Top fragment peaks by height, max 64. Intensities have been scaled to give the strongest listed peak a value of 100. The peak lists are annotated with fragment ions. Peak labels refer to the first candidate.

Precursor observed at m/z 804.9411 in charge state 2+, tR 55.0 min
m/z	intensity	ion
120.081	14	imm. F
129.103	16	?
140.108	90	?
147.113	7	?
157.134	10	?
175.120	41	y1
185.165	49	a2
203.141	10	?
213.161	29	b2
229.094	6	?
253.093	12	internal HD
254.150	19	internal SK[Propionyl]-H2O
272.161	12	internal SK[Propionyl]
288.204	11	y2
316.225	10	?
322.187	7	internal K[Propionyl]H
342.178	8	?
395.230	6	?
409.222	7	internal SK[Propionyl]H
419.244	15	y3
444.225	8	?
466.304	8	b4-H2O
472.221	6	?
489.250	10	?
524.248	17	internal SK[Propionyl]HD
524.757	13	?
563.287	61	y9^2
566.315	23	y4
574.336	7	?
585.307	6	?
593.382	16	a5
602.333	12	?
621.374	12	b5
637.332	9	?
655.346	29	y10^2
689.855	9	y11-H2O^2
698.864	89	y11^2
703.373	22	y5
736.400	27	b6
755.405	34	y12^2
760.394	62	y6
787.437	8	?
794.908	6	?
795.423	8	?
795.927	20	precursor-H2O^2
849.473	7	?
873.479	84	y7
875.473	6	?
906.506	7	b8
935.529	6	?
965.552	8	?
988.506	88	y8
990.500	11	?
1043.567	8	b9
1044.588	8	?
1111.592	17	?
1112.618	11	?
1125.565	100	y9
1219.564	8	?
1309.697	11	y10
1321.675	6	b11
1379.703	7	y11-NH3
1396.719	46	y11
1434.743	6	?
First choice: VISK[Propionyl]HDLGHFMLR
Posterior probability: 0.90
PTMs: propionylation on K4
Formula: C73H117N21O18S
Monoisotopic mass: 1607.8606 Da
Explained intensity: 74%
Protein: Flavin reductase (NADPH) (BLVRB, P30043)
Residues: 175-187
Protein's organism: Homo sapiens
Neutral mass: 1607.868 Da
Residues the ladder does not order: none

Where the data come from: Sample from Homo sapiens. Sample conditions: strain: U2OS; material: cells (histone gel bands from total extract). The proteins underwent trypsin digestion. Acquisition: HCD on Q Exactive HF.